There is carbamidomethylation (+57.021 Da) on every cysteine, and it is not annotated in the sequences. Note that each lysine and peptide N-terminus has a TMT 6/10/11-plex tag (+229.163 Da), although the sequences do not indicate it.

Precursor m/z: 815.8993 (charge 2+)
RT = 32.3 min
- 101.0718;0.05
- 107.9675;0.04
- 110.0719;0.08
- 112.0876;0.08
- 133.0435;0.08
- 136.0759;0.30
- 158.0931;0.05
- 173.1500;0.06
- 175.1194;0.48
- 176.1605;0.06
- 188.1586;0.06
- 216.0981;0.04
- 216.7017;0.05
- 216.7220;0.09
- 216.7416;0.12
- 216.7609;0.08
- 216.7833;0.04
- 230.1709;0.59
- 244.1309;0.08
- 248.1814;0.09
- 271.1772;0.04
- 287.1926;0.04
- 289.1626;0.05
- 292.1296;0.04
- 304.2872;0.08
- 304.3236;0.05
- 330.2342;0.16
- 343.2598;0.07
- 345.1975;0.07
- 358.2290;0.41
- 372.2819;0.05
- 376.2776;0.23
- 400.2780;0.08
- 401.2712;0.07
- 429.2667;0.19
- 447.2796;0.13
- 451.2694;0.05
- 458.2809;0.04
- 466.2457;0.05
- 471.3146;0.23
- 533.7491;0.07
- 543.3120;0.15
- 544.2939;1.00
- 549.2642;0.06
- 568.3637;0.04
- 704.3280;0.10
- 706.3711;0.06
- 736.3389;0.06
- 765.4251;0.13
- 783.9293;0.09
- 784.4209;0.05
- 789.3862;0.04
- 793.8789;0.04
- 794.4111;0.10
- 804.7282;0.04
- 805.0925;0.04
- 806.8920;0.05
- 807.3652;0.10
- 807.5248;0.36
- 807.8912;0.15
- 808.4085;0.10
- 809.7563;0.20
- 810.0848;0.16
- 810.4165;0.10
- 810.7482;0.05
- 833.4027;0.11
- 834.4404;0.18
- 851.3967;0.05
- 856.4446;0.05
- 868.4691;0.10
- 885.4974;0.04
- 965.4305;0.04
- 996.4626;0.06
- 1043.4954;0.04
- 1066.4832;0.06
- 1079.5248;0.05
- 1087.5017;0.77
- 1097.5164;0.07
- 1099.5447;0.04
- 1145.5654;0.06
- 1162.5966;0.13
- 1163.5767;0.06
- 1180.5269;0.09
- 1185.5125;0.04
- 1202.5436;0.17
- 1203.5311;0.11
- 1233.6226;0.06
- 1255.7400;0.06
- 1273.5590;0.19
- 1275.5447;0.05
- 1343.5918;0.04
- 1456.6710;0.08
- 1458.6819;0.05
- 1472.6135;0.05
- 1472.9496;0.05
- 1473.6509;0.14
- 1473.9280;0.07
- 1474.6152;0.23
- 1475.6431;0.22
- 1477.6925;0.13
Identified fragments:
m/z 101.0718: imm Q
m/z 112.0876: imm R-NH3
m/z 133.0435: imm C(cam)
m/z 136.0759: imm Y
m/z 158.0931: y1-NH3
m/z 175.1194: y1
m/z 230.1709: intact tag
m/z 271.1772: y2-NH3
m/z 330.2342: a1
m/z 358.2290: b1
m/z 401.2712: a2
m/z 429.2667: b2
m/z 451.2694: y3
m/z 544.2939: b3
m/z 704.3280: b4
m/z 806.8920: p-H2O^2
m/z 851.3967: b5
m/z 965.4305: b6
m/z 1066.4832: b7
m/z 1087.5017: y8
m/z 1180.5269: b8
m/z 1185.5125: y9-NH3
m/z 1273.5590: y10
m/z 1343.5918: b9
m/z 1456.6710: b10
Hits: {"QAN[Deamidated]CFNTNYLR": "99%"}
Modified residues: deamidation on N3; Formula: C67[13C]4H108N19[15N]O22S; Monoisotopic mass: 1629.7772 Da; Precursor error: +4.2 ppm; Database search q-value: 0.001; Neutral mass: 1629.784 Da

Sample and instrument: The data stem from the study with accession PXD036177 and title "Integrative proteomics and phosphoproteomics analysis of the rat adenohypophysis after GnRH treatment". The origin of the sample is Rattus norvegicus. Adenohypophysis lysed in 8 M urea, reduced, alkylated, trypsin digested, TMT labelled, high-pH reverse-phase fractionated, IMAC phosphopeptide enrichment; EASY-nLC 1200 nanoLC coupled to Q Exactive HF-X, DDA, MaxQuant. Sample details: material: adenohypophysis; multiplexed conditions: negative control and GnRH (gonadorelin) treated. Proteins were digested with trypsin. Fragmentation mode: HCD.